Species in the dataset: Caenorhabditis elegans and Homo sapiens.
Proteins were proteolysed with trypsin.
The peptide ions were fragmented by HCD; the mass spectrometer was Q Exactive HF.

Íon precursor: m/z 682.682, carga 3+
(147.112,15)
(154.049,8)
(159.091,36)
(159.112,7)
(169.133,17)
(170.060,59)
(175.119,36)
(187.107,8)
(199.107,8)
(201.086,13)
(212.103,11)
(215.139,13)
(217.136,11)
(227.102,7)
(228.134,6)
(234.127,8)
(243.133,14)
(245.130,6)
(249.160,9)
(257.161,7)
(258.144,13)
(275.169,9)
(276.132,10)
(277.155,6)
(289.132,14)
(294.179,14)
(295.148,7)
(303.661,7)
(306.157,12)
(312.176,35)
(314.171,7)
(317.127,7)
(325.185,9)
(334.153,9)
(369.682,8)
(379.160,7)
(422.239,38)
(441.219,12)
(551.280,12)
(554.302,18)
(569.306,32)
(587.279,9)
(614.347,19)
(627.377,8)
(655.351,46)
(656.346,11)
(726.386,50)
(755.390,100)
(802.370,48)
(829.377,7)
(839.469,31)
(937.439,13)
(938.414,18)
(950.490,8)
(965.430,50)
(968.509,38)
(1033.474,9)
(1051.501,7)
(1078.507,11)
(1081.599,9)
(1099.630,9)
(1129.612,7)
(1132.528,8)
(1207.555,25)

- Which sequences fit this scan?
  {"VSREDSQYLELATLEHR": "firm"}

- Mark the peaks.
  y6 (726.386) | b8 (965.430) | b7 (802.370) | y5 (655.351) | y8 (968.509) | y1 (175.119) | y2 (312.176) | y7 (839.469) | b10 (1207.555) | y4 (554.302) | a8 (937.439) | y3 (441.219) | b9 (1078.507) | y9 (1081.599) | b5 (587.279) | b2 (187.107) | internal ELA (314.171) | internal SQY (379.160) | a2 (159.112) | y2-NH3 (295.148)

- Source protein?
  Mitochondrial potassium channel (CCDC51, Q96ER9, Homo sapiens), residues 140 to 156.

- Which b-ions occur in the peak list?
  b2, b5, b7, b8, b9 and b10.